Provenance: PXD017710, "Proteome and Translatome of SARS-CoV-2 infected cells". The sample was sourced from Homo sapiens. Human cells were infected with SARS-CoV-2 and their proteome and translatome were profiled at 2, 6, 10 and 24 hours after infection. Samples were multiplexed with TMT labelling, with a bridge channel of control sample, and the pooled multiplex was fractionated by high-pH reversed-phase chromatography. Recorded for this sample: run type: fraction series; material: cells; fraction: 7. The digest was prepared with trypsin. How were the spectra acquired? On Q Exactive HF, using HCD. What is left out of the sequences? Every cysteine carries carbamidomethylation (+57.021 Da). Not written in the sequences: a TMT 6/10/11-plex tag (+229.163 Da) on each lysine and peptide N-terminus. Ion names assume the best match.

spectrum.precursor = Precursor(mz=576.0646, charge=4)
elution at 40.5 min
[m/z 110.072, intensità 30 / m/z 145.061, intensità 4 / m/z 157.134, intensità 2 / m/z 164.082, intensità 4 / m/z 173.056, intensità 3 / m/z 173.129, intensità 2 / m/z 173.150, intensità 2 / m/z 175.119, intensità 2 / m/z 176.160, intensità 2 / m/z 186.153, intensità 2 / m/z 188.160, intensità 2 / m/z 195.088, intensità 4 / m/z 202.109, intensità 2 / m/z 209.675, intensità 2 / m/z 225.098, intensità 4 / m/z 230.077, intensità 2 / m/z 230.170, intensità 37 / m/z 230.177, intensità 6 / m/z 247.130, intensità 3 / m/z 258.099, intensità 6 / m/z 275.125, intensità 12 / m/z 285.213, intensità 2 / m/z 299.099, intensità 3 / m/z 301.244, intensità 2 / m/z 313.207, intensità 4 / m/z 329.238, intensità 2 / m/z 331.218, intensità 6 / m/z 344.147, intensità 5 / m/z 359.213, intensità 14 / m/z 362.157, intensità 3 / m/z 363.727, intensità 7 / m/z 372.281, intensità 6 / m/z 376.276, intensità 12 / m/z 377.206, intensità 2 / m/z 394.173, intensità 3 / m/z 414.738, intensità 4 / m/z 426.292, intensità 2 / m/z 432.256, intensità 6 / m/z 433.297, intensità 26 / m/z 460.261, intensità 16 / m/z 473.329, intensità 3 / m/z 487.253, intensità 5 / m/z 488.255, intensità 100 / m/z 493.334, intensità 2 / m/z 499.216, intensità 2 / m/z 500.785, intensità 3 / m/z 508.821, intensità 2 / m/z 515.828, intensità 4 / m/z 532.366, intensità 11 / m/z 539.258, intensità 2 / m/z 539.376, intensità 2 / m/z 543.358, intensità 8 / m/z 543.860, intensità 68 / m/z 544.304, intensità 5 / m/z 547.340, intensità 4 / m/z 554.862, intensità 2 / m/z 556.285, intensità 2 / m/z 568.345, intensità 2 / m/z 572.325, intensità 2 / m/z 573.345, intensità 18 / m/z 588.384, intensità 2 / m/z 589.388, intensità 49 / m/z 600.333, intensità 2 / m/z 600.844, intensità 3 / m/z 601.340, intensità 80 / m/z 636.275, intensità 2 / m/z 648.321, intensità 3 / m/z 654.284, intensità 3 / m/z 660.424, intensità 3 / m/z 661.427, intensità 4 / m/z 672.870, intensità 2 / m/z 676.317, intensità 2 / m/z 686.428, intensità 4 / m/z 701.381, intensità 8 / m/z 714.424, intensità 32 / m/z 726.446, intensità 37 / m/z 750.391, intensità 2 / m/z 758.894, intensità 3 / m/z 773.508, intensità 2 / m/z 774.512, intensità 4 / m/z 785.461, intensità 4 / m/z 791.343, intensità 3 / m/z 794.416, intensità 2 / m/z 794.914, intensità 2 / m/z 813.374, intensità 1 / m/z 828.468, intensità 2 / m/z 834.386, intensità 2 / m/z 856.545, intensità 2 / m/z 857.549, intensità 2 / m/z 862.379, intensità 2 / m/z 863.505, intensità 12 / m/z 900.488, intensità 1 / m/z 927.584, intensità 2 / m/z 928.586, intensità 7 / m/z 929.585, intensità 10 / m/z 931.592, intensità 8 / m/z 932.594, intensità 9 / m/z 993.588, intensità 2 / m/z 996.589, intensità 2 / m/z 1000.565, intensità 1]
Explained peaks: y1 +K at 376.276; y2 +G at 433.297; y3 +V at 532.366; y4 +G at 589.388; y5 +H at 726.446; y5²⁺ at 363.727; y6 +H at 863.505; y6²⁺ at 432.256; y7 +H at 1000.565; y7²⁺ at 500.785; y8²⁺ +S at 544.304; y9²⁺ +L at 600.844; y11²⁺ +GS at 672.870; y12²⁺ +G at 701.381; y13²⁺ +N(deam) at 758.894; y14²⁺ +A at 794.416; b1 +E at 359.213; b2 +E at 488.255; b3 +I at 601.340; b4 +L at 714.424; b5 +A at 785.461; b6 +N(deam) at 900.488; a1 at 331.218; a2 at 460.261; a3 at 573.345; a4 at 686.428; int(GS) at 145.061; int(N(deam)G) at 173.056; int(HG) at 195.088; int(SH) at 225.098; int(N(deam)GG) at 230.077; int(HH-CO) at 247.130; int(HH) at 275.125; int(SHH-H2O) at 344.147; int(SHH) at 362.157; int(SHHH) at 499.216; immonium H at 110.072; whole tag at 230.170; y14²⁺ M+1 at 794.914
Candidate: EEILAN(deam)GGSLSHHHGVGK
Reliability: firm, 99%
Lower-ranked matches: none in contention
Modified residues: deamidation on N6 | Mass error: +0.6 ppm | Share of listed intensity explained: 69% | Order not fixed by the main ion series: G8-S9